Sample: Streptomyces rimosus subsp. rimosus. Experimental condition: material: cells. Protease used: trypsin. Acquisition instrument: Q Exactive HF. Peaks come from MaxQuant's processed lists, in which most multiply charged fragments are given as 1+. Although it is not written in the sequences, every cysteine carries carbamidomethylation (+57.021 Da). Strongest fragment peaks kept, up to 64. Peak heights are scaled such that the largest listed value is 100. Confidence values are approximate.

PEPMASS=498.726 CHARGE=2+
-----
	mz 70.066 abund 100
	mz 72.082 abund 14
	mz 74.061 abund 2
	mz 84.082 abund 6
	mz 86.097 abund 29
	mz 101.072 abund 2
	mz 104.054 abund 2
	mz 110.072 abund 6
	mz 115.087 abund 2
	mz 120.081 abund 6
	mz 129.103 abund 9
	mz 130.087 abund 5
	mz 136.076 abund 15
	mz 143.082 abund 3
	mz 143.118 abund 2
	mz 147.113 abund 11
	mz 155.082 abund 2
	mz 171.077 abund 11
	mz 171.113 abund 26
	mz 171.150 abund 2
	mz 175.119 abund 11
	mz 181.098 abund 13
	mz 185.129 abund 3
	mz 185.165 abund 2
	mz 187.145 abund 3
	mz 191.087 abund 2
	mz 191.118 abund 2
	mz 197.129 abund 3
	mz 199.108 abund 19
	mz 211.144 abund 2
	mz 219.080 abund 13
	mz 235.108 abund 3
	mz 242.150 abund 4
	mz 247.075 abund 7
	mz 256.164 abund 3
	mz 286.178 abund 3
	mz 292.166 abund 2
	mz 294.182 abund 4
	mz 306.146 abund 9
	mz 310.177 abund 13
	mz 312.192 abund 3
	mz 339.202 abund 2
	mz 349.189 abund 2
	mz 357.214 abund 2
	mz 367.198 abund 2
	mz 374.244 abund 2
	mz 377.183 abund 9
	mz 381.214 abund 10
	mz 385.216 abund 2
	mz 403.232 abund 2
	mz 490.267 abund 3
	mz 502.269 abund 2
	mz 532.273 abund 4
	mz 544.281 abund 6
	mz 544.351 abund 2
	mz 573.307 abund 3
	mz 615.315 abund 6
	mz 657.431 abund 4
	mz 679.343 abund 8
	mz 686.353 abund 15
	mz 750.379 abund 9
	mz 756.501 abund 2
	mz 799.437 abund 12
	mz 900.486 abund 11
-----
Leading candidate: DMAFELDR (prob. 99%)
Mods: none; Chemical formula: C42H65N11O15S; Calculated monoisotopic mass: 995.4382 Da; Intensity explained: 19%; Bonds covered: 5 of 7; Source protein: Inosine-5'-monophosphate dehydrogenase (guaB2, A0ABY3Z4R1); Residues: 146-153; Residues the ladder does not order: D1-M2, L6-D7
Peak assignments:
-----
	mz 70.066 abund 100 <?>
	mz 72.082 abund 14 <?>
	mz 74.061 abund 2 <?>
	mz 84.082 abund 6 <?>
	mz 86.097 abund 29 <imm L/I>
	mz 101.072 abund 2 <?>
	mz 104.054 abund 2 <imm M>
	mz 110.072 abund 6 <?>
	mz 115.087 abund 2 <?>
	mz 120.081 abund 6 <imm F>
	mz 129.103 abund 9 <?>
	mz 130.087 abund 5 <?>
	mz 136.076 abund 15 <?>
	mz 143.082 abund 3 <?>
	mz 143.118 abund 2 <?>
	mz 147.113 abund 11 <?>
	mz 155.082 abund 2 <?>
	mz 171.077 abund 11 <?>
	mz 171.113 abund 26 <?>
	mz 171.150 abund 2 <?>
	mz 175.119 abund 11 <y1>
	mz 181.098 abund 13 <?>
	mz 185.129 abund 3 <?>
	mz 185.165 abund 2 <?>
	mz 187.145 abund 3 <?>
	mz 191.087 abund 2 <?>
	mz 191.118 abund 2 <?>
	mz 197.129 abund 3 <?>
	mz 199.108 abund 19 <?>
	mz 211.144 abund 2 <?>
	mz 219.080 abund 13 <a2>
	mz 235.108 abund 3 <?>
	mz 242.150 abund 4 <?>
	mz 247.075 abund 7 <b2>
	mz 256.164 abund 3 <?>
	mz 286.178 abund 3 <?>
	mz 292.166 abund 2 <?>
	mz 294.182 abund 4 <?>
	mz 306.146 abund 9 <?>
	mz 310.177 abund 13 <?>
	mz 312.192 abund 3 <?>
	mz 339.202 abund 2 <?>
	mz 349.189 abund 2 <?>
	mz 357.214 abund 2 <?>
	mz 367.198 abund 2 <?>
	mz 374.244 abund 2 <?>
	mz 377.183 abund 9 <?>
	mz 381.214 abund 10 <?>
	mz 385.216 abund 2 <y3-H2O>
	mz 403.232 abund 2 <y3>
	mz 490.267 abund 3 <?>
	mz 502.269 abund 2 <?>
	mz 532.273 abund 4 <y4>
	mz 544.281 abund 6 <?>
	mz 544.351 abund 2 <?>
	mz 573.307 abund 3 <?>
	mz 615.315 abund 6 <?>
	mz 657.431 abund 4 <?>
	mz 679.343 abund 8 <y5>
	mz 686.353 abund 15 <?>
	mz 750.379 abund 9 <y6>
	mz 756.501 abund 2 <?>
	mz 799.437 abund 12 <?>
	mz 900.486 abund 11 <?>
-----